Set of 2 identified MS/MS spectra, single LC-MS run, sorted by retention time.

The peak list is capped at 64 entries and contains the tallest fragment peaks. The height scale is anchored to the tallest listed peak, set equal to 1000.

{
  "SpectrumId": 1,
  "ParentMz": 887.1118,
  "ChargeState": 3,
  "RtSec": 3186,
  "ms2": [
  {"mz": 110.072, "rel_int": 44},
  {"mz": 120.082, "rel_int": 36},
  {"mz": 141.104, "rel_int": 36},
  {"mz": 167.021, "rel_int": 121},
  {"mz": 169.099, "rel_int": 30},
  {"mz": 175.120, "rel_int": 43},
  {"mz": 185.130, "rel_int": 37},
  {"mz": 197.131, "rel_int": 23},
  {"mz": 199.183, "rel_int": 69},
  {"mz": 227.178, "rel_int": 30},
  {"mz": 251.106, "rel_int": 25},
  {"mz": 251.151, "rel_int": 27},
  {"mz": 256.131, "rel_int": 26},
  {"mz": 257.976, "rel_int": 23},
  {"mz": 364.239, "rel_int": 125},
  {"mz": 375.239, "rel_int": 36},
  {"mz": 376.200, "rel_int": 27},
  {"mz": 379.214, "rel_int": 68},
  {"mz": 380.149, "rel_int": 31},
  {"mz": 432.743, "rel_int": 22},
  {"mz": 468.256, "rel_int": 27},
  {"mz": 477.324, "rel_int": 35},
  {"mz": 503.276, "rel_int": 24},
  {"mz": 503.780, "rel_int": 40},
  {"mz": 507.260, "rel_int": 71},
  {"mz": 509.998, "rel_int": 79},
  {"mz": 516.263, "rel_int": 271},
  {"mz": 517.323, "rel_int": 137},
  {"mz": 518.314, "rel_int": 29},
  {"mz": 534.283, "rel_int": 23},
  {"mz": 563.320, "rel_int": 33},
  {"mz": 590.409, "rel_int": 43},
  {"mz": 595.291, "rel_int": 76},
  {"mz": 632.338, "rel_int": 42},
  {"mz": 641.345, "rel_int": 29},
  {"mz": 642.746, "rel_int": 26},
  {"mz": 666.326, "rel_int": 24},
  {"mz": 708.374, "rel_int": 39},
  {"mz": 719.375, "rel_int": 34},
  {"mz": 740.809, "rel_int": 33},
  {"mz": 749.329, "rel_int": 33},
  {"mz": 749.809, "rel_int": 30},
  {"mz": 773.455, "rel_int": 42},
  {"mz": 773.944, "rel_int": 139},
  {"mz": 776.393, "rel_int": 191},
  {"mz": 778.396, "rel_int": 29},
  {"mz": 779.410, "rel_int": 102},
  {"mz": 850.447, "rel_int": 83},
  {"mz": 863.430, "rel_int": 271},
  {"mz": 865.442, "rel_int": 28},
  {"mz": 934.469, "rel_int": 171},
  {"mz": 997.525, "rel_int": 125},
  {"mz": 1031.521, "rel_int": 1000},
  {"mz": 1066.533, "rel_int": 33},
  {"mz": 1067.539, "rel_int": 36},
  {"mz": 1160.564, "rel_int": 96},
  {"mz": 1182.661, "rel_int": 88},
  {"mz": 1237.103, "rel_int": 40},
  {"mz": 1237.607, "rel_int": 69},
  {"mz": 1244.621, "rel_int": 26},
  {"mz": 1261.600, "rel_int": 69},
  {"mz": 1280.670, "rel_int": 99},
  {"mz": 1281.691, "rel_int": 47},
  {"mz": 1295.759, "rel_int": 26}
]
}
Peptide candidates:
  KLASGEHIAAFC[Carbamidomethyl]LTEPASGSDAASIR, 90%
Peak assignments: 110.07 [H immonium], 120.08 [F immonium], 141.10 [int. PA-CO], 169.10 [int. PA], 175.12 [y1], 185.13 [int. LA], 251.15 [int. HI], 256.13 [int. PAS], 375.24 [y3], 507.26 [y11-H2O^2+], 516.26 [y11^2+], 632.34 [y6], 719.38 [y7], 776.39 [y8], 863.43 [y9], 934.47 [y10], 1031.52 [y11], 1160.56 [y12], 1261.60 [y13]

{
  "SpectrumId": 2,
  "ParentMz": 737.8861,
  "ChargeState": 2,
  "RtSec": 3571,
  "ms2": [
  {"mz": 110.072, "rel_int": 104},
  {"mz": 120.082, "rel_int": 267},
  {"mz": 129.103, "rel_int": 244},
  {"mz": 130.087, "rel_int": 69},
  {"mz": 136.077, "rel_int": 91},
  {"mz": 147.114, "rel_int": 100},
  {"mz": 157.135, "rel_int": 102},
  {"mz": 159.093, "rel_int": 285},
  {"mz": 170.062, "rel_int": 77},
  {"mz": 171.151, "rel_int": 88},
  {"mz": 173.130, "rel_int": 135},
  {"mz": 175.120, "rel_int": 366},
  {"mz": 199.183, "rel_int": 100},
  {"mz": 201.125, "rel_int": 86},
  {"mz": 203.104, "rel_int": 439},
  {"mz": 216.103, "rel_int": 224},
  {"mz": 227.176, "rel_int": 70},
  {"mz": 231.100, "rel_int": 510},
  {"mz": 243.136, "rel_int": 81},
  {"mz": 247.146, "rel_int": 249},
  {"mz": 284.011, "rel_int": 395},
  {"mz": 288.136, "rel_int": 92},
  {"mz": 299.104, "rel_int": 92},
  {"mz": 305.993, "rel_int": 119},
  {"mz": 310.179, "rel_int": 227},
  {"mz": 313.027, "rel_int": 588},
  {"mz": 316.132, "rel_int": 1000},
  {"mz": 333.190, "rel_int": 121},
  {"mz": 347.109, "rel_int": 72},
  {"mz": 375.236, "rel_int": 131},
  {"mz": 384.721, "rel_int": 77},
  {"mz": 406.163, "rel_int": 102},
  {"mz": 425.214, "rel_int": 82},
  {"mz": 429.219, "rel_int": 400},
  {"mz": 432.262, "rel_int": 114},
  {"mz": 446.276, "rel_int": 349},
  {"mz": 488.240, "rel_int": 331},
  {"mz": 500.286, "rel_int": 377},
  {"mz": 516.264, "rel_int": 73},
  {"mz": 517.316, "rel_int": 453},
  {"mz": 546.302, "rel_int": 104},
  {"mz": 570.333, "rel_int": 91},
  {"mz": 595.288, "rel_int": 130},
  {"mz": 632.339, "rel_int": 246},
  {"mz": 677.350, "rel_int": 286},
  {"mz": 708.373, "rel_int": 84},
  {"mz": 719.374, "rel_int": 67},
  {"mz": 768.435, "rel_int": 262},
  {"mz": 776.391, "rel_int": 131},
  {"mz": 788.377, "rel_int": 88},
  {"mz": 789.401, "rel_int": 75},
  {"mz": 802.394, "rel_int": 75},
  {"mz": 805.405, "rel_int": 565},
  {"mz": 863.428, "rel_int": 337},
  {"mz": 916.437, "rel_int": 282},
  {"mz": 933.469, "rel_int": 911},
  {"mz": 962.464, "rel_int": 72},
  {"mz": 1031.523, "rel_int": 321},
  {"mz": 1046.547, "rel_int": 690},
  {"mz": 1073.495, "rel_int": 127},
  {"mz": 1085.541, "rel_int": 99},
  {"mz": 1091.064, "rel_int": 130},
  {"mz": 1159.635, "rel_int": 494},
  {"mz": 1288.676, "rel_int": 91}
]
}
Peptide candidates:
  WELLQQMNVGTR, 90%
Peak assignments: 159.09 [W immonium], 175.12 [y1], 199.18 [int. LL-CO], 227.18 [int. LL], 243.14 [int. EL], 288.14 [a2], 316.13 [b2], 333.19 [y3], 429.22 [b3], 432.26 [y4], 546.30 [y5], 677.35 [y6], 788.38 [y7-NH3], 805.41 [y7], 916.44 [y8-NH3], 933.47 [y8], 1046.55 [y9], 1159.64 [y10], 1288.68 [y11]

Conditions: Material from Homo sapiens was analysed. The technique used to fragment the peptides was HCD.